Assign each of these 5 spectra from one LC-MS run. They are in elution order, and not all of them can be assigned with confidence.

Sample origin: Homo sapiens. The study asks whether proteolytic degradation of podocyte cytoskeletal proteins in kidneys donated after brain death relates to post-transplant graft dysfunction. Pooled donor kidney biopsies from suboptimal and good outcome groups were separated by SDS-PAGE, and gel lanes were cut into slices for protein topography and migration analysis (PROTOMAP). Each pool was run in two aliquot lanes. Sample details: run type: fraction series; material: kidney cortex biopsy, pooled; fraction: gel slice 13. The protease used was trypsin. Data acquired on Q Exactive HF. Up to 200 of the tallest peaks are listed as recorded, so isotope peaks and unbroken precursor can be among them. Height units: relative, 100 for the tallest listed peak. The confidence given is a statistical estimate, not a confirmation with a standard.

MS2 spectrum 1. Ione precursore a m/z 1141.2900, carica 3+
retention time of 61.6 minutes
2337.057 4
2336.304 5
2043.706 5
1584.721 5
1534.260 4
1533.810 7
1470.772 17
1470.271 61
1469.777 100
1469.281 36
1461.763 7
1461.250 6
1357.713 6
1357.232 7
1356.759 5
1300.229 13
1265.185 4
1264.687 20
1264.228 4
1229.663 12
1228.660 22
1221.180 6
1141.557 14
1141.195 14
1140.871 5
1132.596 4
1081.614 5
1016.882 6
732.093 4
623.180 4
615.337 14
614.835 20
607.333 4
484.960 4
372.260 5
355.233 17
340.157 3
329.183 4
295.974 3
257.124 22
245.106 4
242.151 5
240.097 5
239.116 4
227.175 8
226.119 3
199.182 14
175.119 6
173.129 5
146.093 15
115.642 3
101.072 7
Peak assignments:
175.119 y1 +R
1228.660 y10
614.835 y10^2+
1221.180 y21^2+
1264.687 y22^2+ +S
1300.229 y23^2+ +A
1357.232 y24^2+ +N
1469.777 y26^2+ +PQ
1533.810 y27^2+ +Q
227.175 b2 +LI
355.233 b3 +Q
1357.713 b12
1461.250 y26-NH3^2+
199.182 a2
226.119 int. QP
242.151 int. IQ
257.124 int. QQ
101.072 imm Q
615.337 y10^2+ isotope
1229.663 y10 isotope
1265.185 y22^2+ isotope
1461.763 y26-NH3^2+ isotope
1470.271 y26^2+ isotope
1470.772 y26^2+ 2nd isotope
Potential peptides:
  LIQQPQNASMFVN(deam)RPALGILPPENFVEKLR selected as M+1 | 85%
Protein: 4-aminobutyrate aminotransferase, mitochondrial (ABAT, P80404) | Residues: 115-144

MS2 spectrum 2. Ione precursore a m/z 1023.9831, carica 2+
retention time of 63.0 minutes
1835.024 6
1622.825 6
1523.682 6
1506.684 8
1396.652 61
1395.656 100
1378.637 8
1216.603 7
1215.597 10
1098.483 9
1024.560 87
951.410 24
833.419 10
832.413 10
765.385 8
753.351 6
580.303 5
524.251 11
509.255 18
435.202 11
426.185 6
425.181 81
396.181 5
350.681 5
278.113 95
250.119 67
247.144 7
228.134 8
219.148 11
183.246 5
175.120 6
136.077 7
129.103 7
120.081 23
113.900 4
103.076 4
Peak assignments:
175.120 y1 +R
435.202 y3 +EM
951.410 y8
1098.483 y9 +F
1395.656 y12 +PTV
278.113 b2 +(cam)-GY
425.181 b3 +F
524.251 b4 +V
1378.637 y12-NH3
1506.684 y13-NH3
753.351 y13-H2O^2+
250.119 a2
219.148 int. FV-CO
228.134 int. VQ
247.144 int. FV
120.081 imm F
136.077 imm Y
426.185 b3 isotope
1396.652 y12 isotope
Potential peptides:
  (cam)-GYFVQPTVFSNVTDEMR | 70%

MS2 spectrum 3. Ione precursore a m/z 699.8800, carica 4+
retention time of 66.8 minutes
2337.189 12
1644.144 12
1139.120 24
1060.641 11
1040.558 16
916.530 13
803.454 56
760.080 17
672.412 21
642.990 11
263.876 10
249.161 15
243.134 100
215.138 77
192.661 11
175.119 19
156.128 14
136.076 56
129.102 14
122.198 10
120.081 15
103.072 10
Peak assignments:
175.119 y1 +R
672.412 y5
803.454 y6 +M
916.530 y7 +I
1139.120 y19^2+
243.134 b2 +IE
215.138 a2
120.081 imm F
136.076 imm Y
Potential peptides:
  IEIYPTSLTKTELENFIMQQIKR selected as M+1 | 70%
  IEIYPTSLTKTELEN(deam)FIMQQIKR | 20%
The 1 Da shift has two readings: isotope or deamidation.
Protein: UDP-glucuronosyltransferase 2B7 (UGT2B7, P16662) | Residues: 74-96

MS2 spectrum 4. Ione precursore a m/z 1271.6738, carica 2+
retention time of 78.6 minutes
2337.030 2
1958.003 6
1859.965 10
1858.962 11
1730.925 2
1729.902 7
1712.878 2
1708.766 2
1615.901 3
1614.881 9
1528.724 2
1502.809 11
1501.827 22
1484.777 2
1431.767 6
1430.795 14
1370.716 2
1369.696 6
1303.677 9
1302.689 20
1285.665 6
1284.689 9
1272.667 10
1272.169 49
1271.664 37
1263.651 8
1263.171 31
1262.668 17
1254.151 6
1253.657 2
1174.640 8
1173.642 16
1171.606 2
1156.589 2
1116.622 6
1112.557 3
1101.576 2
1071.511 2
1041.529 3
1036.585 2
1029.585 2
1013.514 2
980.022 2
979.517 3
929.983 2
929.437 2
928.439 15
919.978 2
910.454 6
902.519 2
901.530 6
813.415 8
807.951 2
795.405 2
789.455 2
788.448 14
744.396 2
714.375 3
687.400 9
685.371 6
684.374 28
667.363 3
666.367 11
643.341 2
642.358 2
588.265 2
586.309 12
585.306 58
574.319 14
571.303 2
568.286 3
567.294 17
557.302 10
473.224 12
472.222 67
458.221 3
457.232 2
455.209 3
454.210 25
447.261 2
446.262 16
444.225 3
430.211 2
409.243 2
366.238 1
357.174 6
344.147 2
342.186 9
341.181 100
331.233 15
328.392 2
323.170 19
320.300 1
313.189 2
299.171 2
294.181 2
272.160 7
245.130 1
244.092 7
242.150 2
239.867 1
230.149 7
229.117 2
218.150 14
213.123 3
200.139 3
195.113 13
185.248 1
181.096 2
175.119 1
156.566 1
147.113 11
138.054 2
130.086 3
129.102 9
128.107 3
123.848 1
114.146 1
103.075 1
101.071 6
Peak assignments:
147.113 y1 +K
218.150 y2 +A
331.233 y3 +L
446.262 y4 +D
574.319 y5 +Q
687.400 y6 +L
788.448 y7 +T
901.530 y8 +L
1029.585 y9 +Q
1116.622 y10 +S
1173.642 y11 +G
1302.689 y12 +E
1430.795 y13 +K
1501.827 y14 +A
1614.881 y15 +I
807.951 y15^2+
1729.902 y16 +D
1858.962 y17 +E
929.983 y17^2+
1958.003 y18 +V
979.517 y18^2+
1101.576 y20^2+ +ML
213.123 b2 +(ac)-LG
341.181 b3 +Q
472.222 b4 +M
585.306 b5 +L
684.374 b6 +V
813.415 b7 +E
928.439 b8 +D
1041.529 b9 +I
1112.557 b10 +A
1369.696 b12 +KE
129.102 y1-H2O
130.086 y1-NH3
200.139 y2-H2O
1284.689 y12-H2O
1285.665 y12-NH3
643.341 y12-NH3^2+
1484.777 y14-NH3
1712.878 y16-NH3
1156.589 y21-H2O^2+
195.113 b2-H2O
323.170 b3-H2O
454.210 b4-H2O
567.294 b5-H2O
568.286 b5-NH3
666.367 b6-H2O
795.405 b7-H2O
128.107 a1
313.189 a3
444.225 a4
1262.668 p-H2O^2+
1263.171 p-NH3^2+
1271.664 p^2+
229.117 int. VE
242.150 int. QL
244.092 int. QD
245.130 int. ML
344.147 int. VED
357.174 int. LQD
430.211 int. GQML
458.221 int. TLQD
101.071 imm Q
342.186 b3 isotope
447.261 y4 isotope
473.224 b4 isotope
586.309 b5 isotope
789.455 y7 isotope
929.437 b8 isotope
980.022 y18^2+ isotope
1174.640 y11 isotope
1272.169 p^2+ isotope
1272.667 p^2+ 2nd isotope
1859.965 y17 isotope
Potential peptides:
  (ac)-LGQMLVEDIAKEGSQLTLQDLAK | 90%
Precursor error: -1.2 ppm | Protein: Glutathione hydrolase 5 proenzyme (GGT5, P36269) | Residues: 240-262

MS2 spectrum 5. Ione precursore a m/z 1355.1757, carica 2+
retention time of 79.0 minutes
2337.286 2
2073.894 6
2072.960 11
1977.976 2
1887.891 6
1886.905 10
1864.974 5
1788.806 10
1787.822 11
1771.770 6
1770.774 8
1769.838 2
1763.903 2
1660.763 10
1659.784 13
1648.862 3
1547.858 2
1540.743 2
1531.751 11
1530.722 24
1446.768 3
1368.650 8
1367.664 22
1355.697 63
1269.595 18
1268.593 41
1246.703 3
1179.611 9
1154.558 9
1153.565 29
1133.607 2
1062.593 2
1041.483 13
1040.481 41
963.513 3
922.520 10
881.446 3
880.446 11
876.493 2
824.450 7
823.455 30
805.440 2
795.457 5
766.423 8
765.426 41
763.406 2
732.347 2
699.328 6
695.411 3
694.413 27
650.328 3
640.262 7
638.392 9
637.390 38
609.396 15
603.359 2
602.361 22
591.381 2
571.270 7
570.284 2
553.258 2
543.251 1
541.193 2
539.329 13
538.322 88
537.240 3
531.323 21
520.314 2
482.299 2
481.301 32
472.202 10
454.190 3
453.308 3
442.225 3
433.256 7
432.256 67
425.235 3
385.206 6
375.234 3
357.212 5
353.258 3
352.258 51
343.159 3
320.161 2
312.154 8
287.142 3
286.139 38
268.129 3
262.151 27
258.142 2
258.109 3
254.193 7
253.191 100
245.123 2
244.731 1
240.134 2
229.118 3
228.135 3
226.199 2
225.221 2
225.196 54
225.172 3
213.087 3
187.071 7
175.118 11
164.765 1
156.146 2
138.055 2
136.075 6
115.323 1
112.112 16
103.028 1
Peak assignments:
175.118 y1 +R
262.151 y2 +S
375.234 y3 +L
432.256 y4 +G
531.323 y5 +V
602.361 y6 +A
765.426 y7 +Y
880.446 y8 +D
1040.481 y9 +C(cam)
1153.565 y10 +I
1268.593 y11 +D
1367.664 y12 +V
1530.722 y13 +Y
1787.822 y15 +QE
1886.905 y16 +V
2072.960 y18 +GE
253.191 b2 +(+26)-IL
352.258 b3 +V
481.301 b4 +E
538.322 b5 +G
637.390 b6 +V
694.413 b7 +G
823.455 b8 +E
922.520 b9 +V
245.123 y2-NH3
520.314 b5-H2O
805.440 b8-H2O
112.112 a1
225.196 a2
453.308 a4
609.396 a6
795.457 a8
187.071 int. EG
228.135 int. VQ
229.118 int. VE
240.134 int. GLS-H2O
258.109 int. QE
258.142 int. GLS
268.129 int. VEG-H2O
286.139 int. VEG
343.159 int. EGVG
357.212 int. VGLS
385.206 int. VEGV
136.075 imm Y
226.199 a2 isotope
254.193 b2 isotope
287.142 int. VEG isotope
353.258 b3 isotope
433.256 y4 isotope
539.329 b5 isotope
603.359 y6 isotope
638.392 b6 isotope
695.411 b7 isotope
766.423 y7 isotope
881.446 y8 isotope
1041.483 y9 isotope
1154.558 y10 isotope
1269.595 y11 isotope
Potential peptides:
  (+26)-ILVEGVGEVQEYVDIC(cam)DYAVGLSR | 90%
Precursor error: +0.0 ppm | Protein: Alpha-aminoadipic semialdehyde dehydrogenase (ALDH7A1, P49419) | Residues: 139-162